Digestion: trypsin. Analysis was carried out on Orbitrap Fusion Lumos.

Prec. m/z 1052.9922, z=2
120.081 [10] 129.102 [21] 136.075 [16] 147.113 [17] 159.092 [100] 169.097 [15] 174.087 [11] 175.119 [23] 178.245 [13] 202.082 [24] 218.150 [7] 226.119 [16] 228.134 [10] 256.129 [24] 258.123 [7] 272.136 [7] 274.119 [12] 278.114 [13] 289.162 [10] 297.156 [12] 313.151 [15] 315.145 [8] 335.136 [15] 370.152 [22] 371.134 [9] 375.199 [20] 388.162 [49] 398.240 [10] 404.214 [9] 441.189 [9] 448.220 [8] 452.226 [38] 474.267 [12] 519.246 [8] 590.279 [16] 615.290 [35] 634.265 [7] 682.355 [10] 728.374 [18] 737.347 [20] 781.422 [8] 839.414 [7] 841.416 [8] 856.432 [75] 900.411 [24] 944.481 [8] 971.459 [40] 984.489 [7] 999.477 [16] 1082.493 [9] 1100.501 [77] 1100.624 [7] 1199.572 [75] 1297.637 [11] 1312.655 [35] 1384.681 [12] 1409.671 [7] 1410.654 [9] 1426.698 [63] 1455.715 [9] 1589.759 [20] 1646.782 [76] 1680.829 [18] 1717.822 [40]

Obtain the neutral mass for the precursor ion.
Using (m/z − 1.00728) × 2, the mass is 2103.970 Da.

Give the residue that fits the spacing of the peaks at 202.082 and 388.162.
The match is tryptophan (W): gap 186.080, residue mass 186.079.

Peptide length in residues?
17 residues in total.

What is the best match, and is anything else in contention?
NSWAGYNLVEDQLYYNR [99%]

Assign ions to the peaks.
mz,ion
159.092,imm W
1100.501,y8
1646.782,y13
1199.572,y9
856.432,y6
1426.698,y11
388.162,b3
1717.822,y14
971.459,y7
452.226,y3
1312.655,y10
615.290,y4
202.082,b2
175.119,y1
370.152,b3-H2O
1589.759,y12
728.374,y5
136.075,imm Y
335.136,internal-GYN
278.114,internal-YN
274.119,internal-SW
174.087,a2
289.162,y2
228.134,internal-NL
441.189,b4-H2O
1082.493,y8-H2O
371.134,b3-NH3
448.220,internal-GYNL
315.145,internal-WAG
839.414,y6-NH3
258.123,internal-WA
272.136,y2-NH3
1409.671,y11-NH3

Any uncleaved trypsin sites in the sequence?
There are none.

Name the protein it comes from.
TonB-dependent receptor (CUB97_04060, A0A2M8M8G2), residues 496 to 512; number of other genes with the same peptide: 12.